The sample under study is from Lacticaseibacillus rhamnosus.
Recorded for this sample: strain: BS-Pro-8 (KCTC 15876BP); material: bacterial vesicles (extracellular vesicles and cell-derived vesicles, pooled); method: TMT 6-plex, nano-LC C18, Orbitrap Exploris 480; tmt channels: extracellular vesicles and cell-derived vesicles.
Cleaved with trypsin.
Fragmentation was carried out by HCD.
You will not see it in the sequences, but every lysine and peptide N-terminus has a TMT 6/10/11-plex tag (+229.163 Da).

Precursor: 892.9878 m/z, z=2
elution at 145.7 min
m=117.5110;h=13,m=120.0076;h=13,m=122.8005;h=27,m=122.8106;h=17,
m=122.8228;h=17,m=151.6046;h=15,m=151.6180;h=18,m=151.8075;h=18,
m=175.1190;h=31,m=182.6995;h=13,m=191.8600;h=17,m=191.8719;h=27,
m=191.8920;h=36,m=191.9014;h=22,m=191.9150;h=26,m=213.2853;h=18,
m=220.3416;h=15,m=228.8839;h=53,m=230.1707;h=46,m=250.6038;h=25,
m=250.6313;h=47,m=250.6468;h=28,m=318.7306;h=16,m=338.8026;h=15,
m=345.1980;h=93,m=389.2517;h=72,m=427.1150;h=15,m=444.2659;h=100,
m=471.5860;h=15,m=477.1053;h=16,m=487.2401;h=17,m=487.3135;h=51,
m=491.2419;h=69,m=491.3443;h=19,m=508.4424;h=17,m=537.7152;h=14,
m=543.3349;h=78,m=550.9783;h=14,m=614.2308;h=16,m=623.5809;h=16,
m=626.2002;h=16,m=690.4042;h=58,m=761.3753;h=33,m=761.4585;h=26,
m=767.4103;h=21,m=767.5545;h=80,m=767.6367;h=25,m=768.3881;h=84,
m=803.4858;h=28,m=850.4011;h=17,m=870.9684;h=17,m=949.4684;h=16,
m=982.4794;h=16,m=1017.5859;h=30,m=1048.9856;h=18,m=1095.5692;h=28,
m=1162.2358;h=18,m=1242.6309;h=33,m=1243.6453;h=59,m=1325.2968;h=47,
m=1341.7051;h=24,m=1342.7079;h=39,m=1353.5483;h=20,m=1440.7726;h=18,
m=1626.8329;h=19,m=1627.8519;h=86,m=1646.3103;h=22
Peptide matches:
- DVVFLVDTYDTLR, high
PTMs: only the fixed ones | Chemical formula: C79[13C]4H130N17[15N]O25 | Theoretical neutral mass: 1783.9559 Da | Precursor mass error: +2.9 ppm | Observed mass: 1783.961 Da | Order taken from the database: V6-D7, T8-D10, T11-L12
Labelled peaks:
* 175.1190 = y_1
* 389.2517 = y_3
* 768.3881 = y_6
* 982.4794 = y_8
* 1095.5692 = y_9
* 1242.6309 = y_10
* 1341.7051 = y_11
* 1440.7726 = y_12
* 345.1980 = b_1
* 444.2659 = b_2
* 543.3349 = b_3
* 690.4042 = b_4
* 803.4858 = b_5
* 1017.5859 = b_7
* 230.1707 = cleaved tag